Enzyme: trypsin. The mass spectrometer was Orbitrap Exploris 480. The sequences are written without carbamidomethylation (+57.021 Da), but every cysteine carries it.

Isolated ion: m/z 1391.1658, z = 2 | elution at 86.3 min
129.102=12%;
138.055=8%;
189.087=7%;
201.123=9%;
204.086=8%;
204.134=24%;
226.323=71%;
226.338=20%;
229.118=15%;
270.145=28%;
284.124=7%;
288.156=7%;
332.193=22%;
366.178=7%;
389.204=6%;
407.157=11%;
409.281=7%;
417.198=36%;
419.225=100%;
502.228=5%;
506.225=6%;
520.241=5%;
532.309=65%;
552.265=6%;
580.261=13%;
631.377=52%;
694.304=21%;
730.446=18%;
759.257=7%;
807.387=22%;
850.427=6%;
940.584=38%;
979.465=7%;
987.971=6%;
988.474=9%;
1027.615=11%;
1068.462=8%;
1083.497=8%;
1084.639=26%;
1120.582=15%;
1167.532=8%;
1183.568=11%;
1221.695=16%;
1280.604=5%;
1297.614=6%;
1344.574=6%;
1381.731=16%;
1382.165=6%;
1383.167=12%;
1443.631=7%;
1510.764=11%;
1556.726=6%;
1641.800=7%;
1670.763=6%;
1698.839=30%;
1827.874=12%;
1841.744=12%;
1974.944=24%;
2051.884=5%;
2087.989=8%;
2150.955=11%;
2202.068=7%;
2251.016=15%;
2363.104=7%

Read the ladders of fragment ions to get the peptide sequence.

A neutral mass of 2780.317 Da follows from the precursor at m/z 1391.1658 with charge 2+.

For the y series, read from the C-terminus and start from water plus a proton (19.018):
y2 204.134: +185.116 = possibly G + K (order not shown)
y3 332.193: +128.059 = Q
y4 419.225: +87.032 = S
y5 532.309: +113.084 = L/I
y6 631.377: +99.068 = V
y7 730.446: +99.069 = V
y9 940.584: +210.138 = possibly L/I + P (order not shown)
y10 1027.615: +87.031 = S
y11 1084.639: +57.024 = G
y12 1221.695: +137.056 = H
y13 1381.731: +160.036 = C(+57.02)
y14 1510.764: +129.033 = E
y15 1641.800: +131.036 = M
y16 1698.839: +57.039 = G
y17 1827.874: +129.035 = E
y18 1974.944: +147.070 = F
y20 2202.068: +227.124 = possibly A + R, or L/I + N, or Q + V (order not shown)
From the end of the y ladder to the whole peptide (MH+): 579.26 = a stretch of undetermined residues

Reading from the N-terminal end, the b series starts at a proton (1.007):
b2 189.087: +188.080 = possibly G + M, or S + T (order not shown)
b3 288.156: +99.069 = V
b4 417.198: +129.042 = E
b5 580.261: +163.063 = Y
b6 694.304: +114.043 = N
b7 807.387: +113.083 = L/I
b9 1083.497: +276.110 = possibly E + F (order not shown)
b(n) 1841.744: +758.247 = a stretch of undetermined residues
b(n) 2051.884: +210.140 = possibly L/I + P (order not shown)
b(n) 2150.955: +99.071 = V
b(n) 2363.104: +212.149 = possibly L/I + V (order not shown)

Combined: [gap 188.080]VEYNLFEGMECHGS[gap 210.140]VVLSQ[gap 185.116]. These steps give only the mass of each gap. Any L could be I.

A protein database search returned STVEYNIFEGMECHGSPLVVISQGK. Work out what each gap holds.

188.080: ST, 188.080 by calculation
210.140: PL, 210.137 by calculation
185.116: GK, 185.116 by calculation
The peptide's calculated mass is 2780.315 Da.

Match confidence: almost certain
Annotation: {"y2": 204.134, "y3": 332.193, "y4": 419.225, "y5": 532.309, "y6": 631.377, "y7": 730.446, "y9": 940.584, "y10": 1027.615, "y11": 1084.639, "y12": 1221.695, "y13": 1381.731, "y14": 1510.764, "y15": 1641.800, "y16": 1698.839, "y17": 1827.874, "y18": 1974.944, "y18++": 987.971, "y20": 2202.068, "b2": 189.087, "b3": 288.156, "b4": 417.198, "b5": 580.261, "b6": 694.304, "b7": 807.387, "b9": 1083.497, "b16": 1841.744, "b18": 2051.884, "b19": 2150.955, "b21": 2363.104, "y1-H2O": 129.102, "y18-NH3++": 979.465, "b3-H2O": 270.145, "b23-H2O++": 1280.604, "a4": 389.204, "a5": 552.265, "precursor-H2O++": 1382.165, "int TV": 201.123, "int VE": 229.118, "int EYN": 407.157, "int PLVV": 409.281, "int VEYN": 506.225, "int EYNI": 520.241, "y18++ isotope": 988.474}